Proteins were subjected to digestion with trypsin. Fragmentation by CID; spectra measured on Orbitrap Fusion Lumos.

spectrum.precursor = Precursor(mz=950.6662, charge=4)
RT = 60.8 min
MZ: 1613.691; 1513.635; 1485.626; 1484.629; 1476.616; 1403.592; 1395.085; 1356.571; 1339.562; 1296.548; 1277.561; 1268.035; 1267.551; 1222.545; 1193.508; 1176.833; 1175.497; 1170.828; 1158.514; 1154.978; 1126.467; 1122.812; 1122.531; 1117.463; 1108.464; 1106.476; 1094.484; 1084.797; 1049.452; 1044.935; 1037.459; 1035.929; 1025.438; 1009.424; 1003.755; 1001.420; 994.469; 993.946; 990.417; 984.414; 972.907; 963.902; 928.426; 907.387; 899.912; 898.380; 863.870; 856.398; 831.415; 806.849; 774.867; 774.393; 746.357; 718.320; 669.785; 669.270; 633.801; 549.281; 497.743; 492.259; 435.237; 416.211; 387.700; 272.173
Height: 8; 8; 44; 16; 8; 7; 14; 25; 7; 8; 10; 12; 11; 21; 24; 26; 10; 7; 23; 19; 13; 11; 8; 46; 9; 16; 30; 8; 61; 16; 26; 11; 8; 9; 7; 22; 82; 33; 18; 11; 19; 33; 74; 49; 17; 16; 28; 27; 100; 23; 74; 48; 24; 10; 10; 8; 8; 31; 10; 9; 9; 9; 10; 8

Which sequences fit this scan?
#1 [-17.0265]-QPSGGQMHSGVGSYQQNSMGSYGPQGSQYGPQGGYPR - 99%

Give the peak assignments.
272.173 y2 | 435.237 y3 | 492.259 y4 | 549.281 y5 | 774.393 y7 | 387.700 y7^2 | 831.415 y8 | 416.211 y8^2 | 497.743 y9^2 | 1122.531 y10 | 633.801 y12^2 | 746.357 y14^2 | 774.867 y15^2 | 856.398 y16^2 | 899.912 y17^2 | 928.426 y18^2 | 993.946 y19^2 | 1037.459 y20^2 | 1094.484 y21^2 | 1158.514 y22^2 | 1222.545 y23^2 | 669.270 b7 | 1049.452 b11 | 1106.476 b12 | 1193.508 b13 | 1356.571 b14 | 1484.629 b15 | 806.849 b16^2 | 863.870 b17^2 | 907.387 b18^2 | 972.907 b19^2 | 1001.420 b20^2 | 1044.935 b21^2 | 1126.467 b22^2 | 1154.978 b23^2 | 1339.562 b27^2 | 1403.592 b28^2 | 1513.635 b30^2 | 1175.497 b13-H2O | 669.785 b14-H2O^2 | 898.380 b18-H2O^2 | 963.902 b19-H2O^2 | 1035.929 b21-H2O^2 | 1117.463 b22-H2O^2 | 1395.085 b28-NH3^2 | 1476.616 b29-NH3^2